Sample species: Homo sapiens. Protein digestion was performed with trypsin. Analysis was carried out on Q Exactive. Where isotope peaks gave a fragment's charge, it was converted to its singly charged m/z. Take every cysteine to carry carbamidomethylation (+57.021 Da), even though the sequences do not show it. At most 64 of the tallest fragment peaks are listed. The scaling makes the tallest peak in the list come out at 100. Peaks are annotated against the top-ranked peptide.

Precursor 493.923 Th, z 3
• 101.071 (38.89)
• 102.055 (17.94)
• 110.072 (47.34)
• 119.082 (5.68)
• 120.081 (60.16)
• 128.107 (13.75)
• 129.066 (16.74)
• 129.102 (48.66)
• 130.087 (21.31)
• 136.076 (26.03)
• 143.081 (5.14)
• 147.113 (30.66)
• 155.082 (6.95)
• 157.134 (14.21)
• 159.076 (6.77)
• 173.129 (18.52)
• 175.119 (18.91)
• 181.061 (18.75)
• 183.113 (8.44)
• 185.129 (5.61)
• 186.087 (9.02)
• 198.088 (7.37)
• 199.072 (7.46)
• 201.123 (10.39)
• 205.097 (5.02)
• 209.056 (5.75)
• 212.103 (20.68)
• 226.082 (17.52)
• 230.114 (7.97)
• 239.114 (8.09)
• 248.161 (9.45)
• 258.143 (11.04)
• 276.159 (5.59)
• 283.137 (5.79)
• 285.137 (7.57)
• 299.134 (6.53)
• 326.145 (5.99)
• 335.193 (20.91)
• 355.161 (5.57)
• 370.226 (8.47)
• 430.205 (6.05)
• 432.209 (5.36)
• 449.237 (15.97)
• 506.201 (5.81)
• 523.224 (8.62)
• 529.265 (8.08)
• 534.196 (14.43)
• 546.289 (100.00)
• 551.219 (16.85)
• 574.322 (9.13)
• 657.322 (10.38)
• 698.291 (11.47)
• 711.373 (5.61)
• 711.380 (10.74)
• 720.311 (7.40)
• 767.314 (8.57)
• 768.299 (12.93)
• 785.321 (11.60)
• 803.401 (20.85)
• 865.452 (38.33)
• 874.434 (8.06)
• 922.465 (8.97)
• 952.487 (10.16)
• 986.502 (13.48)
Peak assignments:
* 147.113 = y1
* 276.159 = y2
* 574.322 = y5
* 711.380 = y6
* 865.452 = y8
* 952.487 = y9
* 201.123 = b2
* 129.102 = y1-H2O
* 130.087 = y1-NH3
* 258.143 = y2-H2O
* 183.113 = b2-H2O
* 173.129 = a2
* 212.103 = internal-AAS-H2O
* 230.114 = internal-AAS
* 101.071 = imm. Q
* 102.055 = imm. E
* 110.072 = imm. H
Shortlist: {"VTQGAASPGHGIQEK": "99%"}
Elemental formula: C62H102N20O22
Monoisotopic mass: 1478.7478 Da
Matched intensity: 36%
Cleavages seen: 7 of 14
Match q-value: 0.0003
From protein: Sp110 nuclear body protein (SP110, Q9HB58)
Residues: 374-388
Taxon: Homo sapiens
Observed mass: 1478.747 Da
Order taken from the database: V1-T2, Q3-A6, P8-G9, G11-Q13